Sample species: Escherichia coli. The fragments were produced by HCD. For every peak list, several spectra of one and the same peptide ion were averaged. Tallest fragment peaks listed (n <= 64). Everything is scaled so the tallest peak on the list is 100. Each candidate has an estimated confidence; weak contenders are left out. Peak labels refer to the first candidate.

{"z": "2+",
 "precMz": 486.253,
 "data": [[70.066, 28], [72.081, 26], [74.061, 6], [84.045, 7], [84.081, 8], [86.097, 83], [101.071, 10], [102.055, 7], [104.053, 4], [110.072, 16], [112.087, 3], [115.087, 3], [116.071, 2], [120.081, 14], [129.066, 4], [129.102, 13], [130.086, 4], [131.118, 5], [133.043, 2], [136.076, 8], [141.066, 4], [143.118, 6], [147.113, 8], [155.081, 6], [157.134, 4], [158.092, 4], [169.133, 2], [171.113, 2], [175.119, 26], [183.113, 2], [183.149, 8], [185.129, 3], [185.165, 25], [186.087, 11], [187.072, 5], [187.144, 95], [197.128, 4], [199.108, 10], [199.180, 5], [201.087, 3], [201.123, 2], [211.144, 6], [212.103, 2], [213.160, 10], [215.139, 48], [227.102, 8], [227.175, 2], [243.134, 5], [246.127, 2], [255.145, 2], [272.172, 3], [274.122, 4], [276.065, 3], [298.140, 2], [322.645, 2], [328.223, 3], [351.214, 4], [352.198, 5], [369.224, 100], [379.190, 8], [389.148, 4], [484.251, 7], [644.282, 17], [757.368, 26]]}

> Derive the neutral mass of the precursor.
970.491 Da; that is (m/z − 1.00728) times 2.

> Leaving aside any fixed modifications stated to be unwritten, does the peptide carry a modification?
Yes, the peptide bears carbamidomethylation on C4.

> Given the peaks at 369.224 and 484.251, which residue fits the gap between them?
The gap amounts to 115.027; the matching residue is aspartate (D) at residue mass 115.027.

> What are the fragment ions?
175.119 y1 | 272.172 y2 | 369.224 y3 | 484.251 y4 | 644.282 y5 | 322.645 y5++ | 757.368 y6 | 379.190 y6++ | 215.139 b2 | 328.223 b3 | 158.092 y1-NH3 | 255.145 y2-NH3 | 351.214 y3-H2O | 352.198 y3-NH3 | 197.128 b2-H2O | 74.061 a1 | 187.144 a2 | 199.180 internal LL-CO | 227.175 internal LL | 246.127 internal LC(+57.02)-CO | 274.122 internal LC(+57.02) | 276.065 internal C(+57.02)D | 389.148 internal LC(+57.02)D | 70.066 immonium P | 86.097 immonium L/I | 112.087 immonium R-NH3 | 133.043 immonium C(cam)

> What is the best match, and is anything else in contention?
1. TLLC(+57.02)DPPR (prob. 0.99)